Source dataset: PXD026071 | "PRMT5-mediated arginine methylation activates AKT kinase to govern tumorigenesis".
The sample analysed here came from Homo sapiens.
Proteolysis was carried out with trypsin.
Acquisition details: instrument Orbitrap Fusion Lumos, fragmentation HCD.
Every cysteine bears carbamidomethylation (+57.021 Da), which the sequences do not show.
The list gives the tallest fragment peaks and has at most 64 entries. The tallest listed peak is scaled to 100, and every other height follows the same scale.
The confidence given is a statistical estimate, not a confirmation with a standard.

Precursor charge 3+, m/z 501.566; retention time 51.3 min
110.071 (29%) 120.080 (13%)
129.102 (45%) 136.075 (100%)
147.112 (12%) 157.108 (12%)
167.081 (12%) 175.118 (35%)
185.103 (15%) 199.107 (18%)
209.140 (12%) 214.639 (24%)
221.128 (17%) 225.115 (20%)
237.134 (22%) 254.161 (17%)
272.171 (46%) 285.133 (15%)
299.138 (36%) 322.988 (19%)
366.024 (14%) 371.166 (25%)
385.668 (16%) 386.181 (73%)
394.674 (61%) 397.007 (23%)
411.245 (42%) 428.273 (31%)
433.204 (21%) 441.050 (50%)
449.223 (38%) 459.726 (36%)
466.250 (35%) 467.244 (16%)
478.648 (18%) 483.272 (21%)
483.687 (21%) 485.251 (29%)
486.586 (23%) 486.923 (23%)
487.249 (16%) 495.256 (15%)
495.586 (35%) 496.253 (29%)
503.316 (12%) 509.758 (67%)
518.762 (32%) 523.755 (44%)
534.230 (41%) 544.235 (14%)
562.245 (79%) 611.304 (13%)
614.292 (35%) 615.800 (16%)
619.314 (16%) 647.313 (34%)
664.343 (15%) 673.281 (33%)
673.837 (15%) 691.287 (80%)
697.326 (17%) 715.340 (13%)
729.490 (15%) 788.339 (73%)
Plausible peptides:
1. TFHVETPEEREE (prob. 99%)
Modifications: none | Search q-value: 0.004 | Protein match: RAC-alpha serine/threonine-protein kinase (AKT1, P31749) | Residues: 87-98 | Taxon: Homo sapiens | Precursor neutral mass: 1501.676 Da | Order not fixed by the main ion series: T1-H3, R10-E12
Fragment annotation: {"y3+": 433.204, "y4+": 562.245, "y5+": 691.287, "y6+": 788.339, "y6++": 394.674, "b3+": 386.181, "b4+": 485.251, "b5+": 614.292, "b6+": 715.340, "y4-H2O+": 544.235, "y5-H2O+": 673.281, "y6-H2O++": 385.668, "b4-H2O+": 467.244, "b6-H2O+": 697.326, "a2+": 221.128, "imm(H)": 110.071, "imm(F)": 120.080}